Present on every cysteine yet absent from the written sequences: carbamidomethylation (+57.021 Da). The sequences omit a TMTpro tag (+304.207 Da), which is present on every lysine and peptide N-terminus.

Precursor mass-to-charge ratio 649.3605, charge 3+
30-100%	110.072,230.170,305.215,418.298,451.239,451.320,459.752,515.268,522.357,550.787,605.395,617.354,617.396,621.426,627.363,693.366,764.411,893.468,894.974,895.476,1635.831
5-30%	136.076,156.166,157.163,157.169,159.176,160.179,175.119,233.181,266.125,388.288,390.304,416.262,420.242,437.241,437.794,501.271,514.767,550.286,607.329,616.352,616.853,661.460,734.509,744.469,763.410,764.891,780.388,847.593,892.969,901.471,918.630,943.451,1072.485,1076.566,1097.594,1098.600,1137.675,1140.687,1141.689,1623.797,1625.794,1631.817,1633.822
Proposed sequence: LCDSYEIRPGK [0.99]
Mods: only the fixed ones; Monoisotopic mass: 1945.0588 Da; Bonds covered: 7 of 10; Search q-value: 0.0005; Observed mass: 1945.060 Da; Order taken from the database: C2-D3, I7-R8, P9-G10
Peak assignments: y1 at 451.320, y3 at 605.395, y5++ at 437.794, y8++ at 627.363, y10++ at 764.891, b1 at 418.298, b4 at 780.388, b5 at 943.451, b6 at 1072.485, y4-NH3 at 744.469, a1 at 390.304, Imm-Y at 136.076, intact tag at 305.215
Probably co-isolated: DTTAAHQALLVAK, charge 3, m/z 649.72; its peaks: y2 at 522.357, y3 at 621.426, y4 at 734.509, b5 at 764.411, y5 at 847.593, b6 at 901.471, y6 at 918.630

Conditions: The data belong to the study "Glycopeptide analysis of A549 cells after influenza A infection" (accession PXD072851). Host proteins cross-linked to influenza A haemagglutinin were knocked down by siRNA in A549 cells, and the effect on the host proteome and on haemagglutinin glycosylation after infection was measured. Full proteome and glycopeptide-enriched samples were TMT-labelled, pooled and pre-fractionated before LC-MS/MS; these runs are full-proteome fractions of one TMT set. Experimental condition: organism: Homo sapiens; influenza A virus; strain: A549; material: cells; fraction: F14. For digestion, trypsin was used. Fragmented by HCD.